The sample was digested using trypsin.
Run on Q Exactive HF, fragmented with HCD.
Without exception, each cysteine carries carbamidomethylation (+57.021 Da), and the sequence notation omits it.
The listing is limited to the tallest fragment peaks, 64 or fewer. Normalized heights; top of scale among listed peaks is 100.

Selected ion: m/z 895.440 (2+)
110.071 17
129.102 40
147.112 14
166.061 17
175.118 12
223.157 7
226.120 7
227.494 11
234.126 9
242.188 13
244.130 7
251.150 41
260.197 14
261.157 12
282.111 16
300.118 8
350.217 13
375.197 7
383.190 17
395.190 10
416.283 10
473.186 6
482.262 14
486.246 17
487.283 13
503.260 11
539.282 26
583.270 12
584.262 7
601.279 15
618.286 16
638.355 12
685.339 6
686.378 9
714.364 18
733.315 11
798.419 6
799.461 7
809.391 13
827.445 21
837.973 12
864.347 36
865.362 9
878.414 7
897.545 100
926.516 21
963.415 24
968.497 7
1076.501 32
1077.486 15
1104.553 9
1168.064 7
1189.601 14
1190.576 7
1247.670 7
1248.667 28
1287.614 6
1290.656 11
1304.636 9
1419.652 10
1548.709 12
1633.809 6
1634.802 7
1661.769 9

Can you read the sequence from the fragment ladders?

A neutral mass of 1788.865 Da follows from the precursor at m/z 895.440 with charge 2+.

Take water plus a proton (19.018) as the start and read the y series from the C-terminus:
y1 147.112: +128.094 = K
y2 261.157: +114.045 = N
y3 375.197: +114.040 = N
y4 503.260: +128.063 = Q
y5 618.286: +115.026 = D
y6 733.315: +115.029 = D
y7 864.347: +131.032 = M
y8 963.415: +99.068 = V
y9 1076.501: +113.086 = L/I
y10 1189.601: +113.100 = L/I
y11 1304.636: +115.035 = D
y12 1419.652: +115.016 = D
y13 1548.709: +129.057 = E
Last y ion to MH+: 241.16 = a gap that could be K + L/I

The b series goes from the N-terminus, and its starting value is a proton (1.007):
b2 242.188: +241.181 = a gap that could be K + L/I
b4 486.246: +244.058 = a gap that could be D + E
b5 601.279: +115.033 = D
b6 714.364: +113.085 = L/I
b7 827.445: +113.081 = L/I
b8 926.516: +99.071 = V
b? 1287.614: +361.098 = a gap of unknown composition

Putting the steps together: {241.181}EDDLLVMDDQNNK. This is not a full sequence. L is written for L/I.

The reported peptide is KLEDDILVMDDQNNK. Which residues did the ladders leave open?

Gap 241.181 -> KL (241.179)
The whole peptide comes to 1788.856 Da, against 1788.865 measured.

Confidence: confident, 99%
Peak assignments: 129.102 y1-H2O+, 147.112 y1+, 242.188 b2+, 244.130 y2-NH3+, 261.157 y2+, 375.197 y3+, 473.186 int LEDD, 486.246 b4+, 503.260 y4+, 583.270 b5-H2O+, 584.262 b5-NH3+, 601.279 b5+, 618.286 y5+, 714.364 b6+, 733.315 y6+, 799.461 a7+, 827.445 b7+, 864.347 y7+, 926.516 b8+, 963.415 y8+, 1076.501 y9+, 1189.601 y10+, 1287.614 b11+, 1304.636 y11+, 1419.652 y12+, 1548.709 y13+, 1661.769 y14+